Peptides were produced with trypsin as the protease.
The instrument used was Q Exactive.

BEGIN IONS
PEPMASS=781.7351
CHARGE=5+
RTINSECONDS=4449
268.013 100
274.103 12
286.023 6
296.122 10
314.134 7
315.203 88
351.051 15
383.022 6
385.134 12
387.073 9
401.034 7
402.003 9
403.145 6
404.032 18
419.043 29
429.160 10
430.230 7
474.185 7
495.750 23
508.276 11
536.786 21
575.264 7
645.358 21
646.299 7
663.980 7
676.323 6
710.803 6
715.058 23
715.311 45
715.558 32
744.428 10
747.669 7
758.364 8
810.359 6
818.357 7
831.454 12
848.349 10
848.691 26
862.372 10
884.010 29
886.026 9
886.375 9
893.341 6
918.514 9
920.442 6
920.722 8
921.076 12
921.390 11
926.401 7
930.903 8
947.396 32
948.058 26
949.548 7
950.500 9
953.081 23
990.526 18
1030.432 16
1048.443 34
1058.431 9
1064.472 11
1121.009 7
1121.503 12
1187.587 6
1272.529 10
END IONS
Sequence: DASEASKEETPSEN[+0.9840]GMNN[+0.9840]GDHEVASEDGPSSVSKDPAK
Estimated confidence: 0.65
Runners-up: DASEASKEETPSEN[+0.9840]GMN[+0.9840]NGDHEVASEDGPSSVSKDPAK (0.15); DASEASKEETPSENGMN[+0.9840]N[+0.9840]GDHEVASEDGPSSVSKDPAK (0.10)
Localization is not certain.
Observed mass: 3903.639 Da
Fragment assignments, taking the likeliest candidate: y3 (315.203); b10 (1048.443); b9 (947.396); y25^3 (848.691); y28^3 (953.081); y11^2 (536.786); y6 (645.358); b10-H2O (1030.432); b3 (274.103); y8 (831.454); b4-H2O (385.134); y22^2+i (1121.503); y10^2 (508.276); PSE-H2O internal (296.122); y25^2 (1272.529); PSEN[+0.9840] internal (429.160); y7 (744.428); y27^3 (920.722); y4 (430.230); y22^3 (747.669); b8 (818.357); y22^2 (1121.009); b5 (474.185); PSE internal (314.134); y18^2 (920.442); y24^3 (810.359); b4 (403.145); y12 (1187.587)